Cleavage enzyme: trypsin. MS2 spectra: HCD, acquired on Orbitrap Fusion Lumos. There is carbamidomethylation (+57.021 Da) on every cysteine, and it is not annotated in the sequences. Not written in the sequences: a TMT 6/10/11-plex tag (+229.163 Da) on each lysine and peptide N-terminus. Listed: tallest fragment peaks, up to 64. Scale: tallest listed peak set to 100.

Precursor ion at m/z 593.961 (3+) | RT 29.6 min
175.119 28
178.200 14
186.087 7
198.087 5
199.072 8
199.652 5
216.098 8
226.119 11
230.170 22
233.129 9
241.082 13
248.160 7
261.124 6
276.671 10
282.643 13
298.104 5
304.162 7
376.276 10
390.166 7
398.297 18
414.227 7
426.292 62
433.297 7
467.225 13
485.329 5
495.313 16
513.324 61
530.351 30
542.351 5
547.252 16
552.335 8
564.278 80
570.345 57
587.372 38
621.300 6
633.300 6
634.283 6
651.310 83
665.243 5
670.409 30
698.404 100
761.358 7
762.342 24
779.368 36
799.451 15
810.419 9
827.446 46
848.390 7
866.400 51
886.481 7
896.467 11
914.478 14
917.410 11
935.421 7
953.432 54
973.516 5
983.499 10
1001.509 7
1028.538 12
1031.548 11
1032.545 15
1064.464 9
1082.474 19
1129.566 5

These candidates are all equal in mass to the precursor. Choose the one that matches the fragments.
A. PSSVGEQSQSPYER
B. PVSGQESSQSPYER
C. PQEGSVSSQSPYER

B.

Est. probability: 99%
Fragment annotation:
ion	m/z
y1	175.119
internal GQ	186.087
internal SQ-H2O	198.087
internal SQ	216.098
intact tag	230.170
internal PY-CO	233.129
internal PY	261.124
y4++	282.643
y2	304.162
internal PYE	390.166
a2	398.297
b2	426.292
y3	467.225
a3	485.329
b3-H2O	495.313
b3	513.324
a4	542.351
y4-NH3	547.252
b4-H2O	552.335
y4	564.278
b4	570.345
y5-H2O	633.300
y11++	634.283
y5	651.310
a5	670.409
b5	698.404
y6-H2O	761.358
y6-NH3	762.342
y6	779.368
a6	799.451
b6-NH3	810.419
b6	827.446
y7-H2O	848.390
y7	866.400
a7	886.481
b7-H2O	896.467
b7	914.478
y8-H2O	935.421
y8	953.432
a8	973.516
b8-H2O	983.499
b8	1001.509
y9-H2O	1064.464
y9	1082.474
b9	1129.566